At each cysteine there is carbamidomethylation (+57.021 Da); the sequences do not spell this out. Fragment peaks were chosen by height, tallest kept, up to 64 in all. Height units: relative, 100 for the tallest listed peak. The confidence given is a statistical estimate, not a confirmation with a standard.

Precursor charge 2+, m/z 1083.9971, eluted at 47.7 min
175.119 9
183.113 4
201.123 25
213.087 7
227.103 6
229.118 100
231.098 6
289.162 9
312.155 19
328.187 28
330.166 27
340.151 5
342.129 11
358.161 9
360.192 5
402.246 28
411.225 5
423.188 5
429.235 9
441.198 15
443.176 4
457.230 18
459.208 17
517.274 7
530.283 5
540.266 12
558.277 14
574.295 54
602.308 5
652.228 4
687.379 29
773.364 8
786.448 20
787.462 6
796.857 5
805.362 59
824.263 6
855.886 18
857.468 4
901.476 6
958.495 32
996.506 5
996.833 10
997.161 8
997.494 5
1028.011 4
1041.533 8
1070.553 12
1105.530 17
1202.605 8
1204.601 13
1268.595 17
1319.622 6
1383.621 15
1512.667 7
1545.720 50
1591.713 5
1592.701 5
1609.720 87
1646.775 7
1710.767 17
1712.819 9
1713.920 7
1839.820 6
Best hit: VEVETPEDYM[Oxidation]GDVIGDLNR
Certainty: 99%
PTMs: oxidation on M10
Elemental formula: C91H143N23O36S
Monoisotopic mass: 2165.9787 Da
Error: +0.4 ppm
Share of listed intensity explained: 88%
Bond coverage: 17 of 18
Organism: Photorhabdus laumondii
Observed mass: 2165.980 Da
Annotated peaks:
175.119 9 y1
183.113 4 none
201.123 25 a2
213.087 7 internal ET-H2O
227.103 6 internal PE
229.118 100 b2
231.098 6 internal ET
289.162 9 y2
312.155 19 internal VET-H2O
328.187 28 b3
330.166 27 internal VET
340.151 5 internal EVE-H2O
342.129 11 internal PED
358.161 9 internal EVE
360.192 5 none
402.246 28 y3
411.225 5 none
423.188 5 none
429.235 9 a4
441.198 15 none
443.176 4 internal TPED
457.230 18 b4
459.208 17 internal EVET
517.274 7 y4
530.283 5 a5
540.266 12 b5-H2O
558.277 14 b5
574.295 54 y5
602.308 5 none
652.228 4 internal PEDYM[Oxidation]
687.379 29 y6
773.364 8 y14-CH4SO(2+)
786.448 20 y7
787.462 6 y7 M+1
796.857 5 none
805.362 59 y14(2+)
824.263 6 none
855.886 18 y15(2+)
857.468 4 none
901.476 6 y8
958.495 32 y9
996.506 5 none
996.833 10 none
997.161 8 none
997.494 5 none
1028.011 4 none
1041.533 8 y10-CH4SO
1070.553 12 none
1105.530 17 y10
1202.605 8 none
1204.601 13 y11-CH4SO
1268.595 17 y11
1319.622 6 y12-CH4SO
1383.621 15 y12
1512.667 7 y13
1545.720 50 y14-CH4SO
1591.713 5 y14-H2O
1592.701 5 y14-NH3
1609.720 87 y14
1646.775 7 y15-CH4SO
1710.767 17 y15
1712.819 9 none
1713.920 7 none
1839.820 6 y16

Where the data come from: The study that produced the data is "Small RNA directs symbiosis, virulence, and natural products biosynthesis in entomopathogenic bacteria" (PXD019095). The sample was obtained from Photorhabdus laumondii. Proteolysis: trypsin. Note that the instrument was Q Exactive.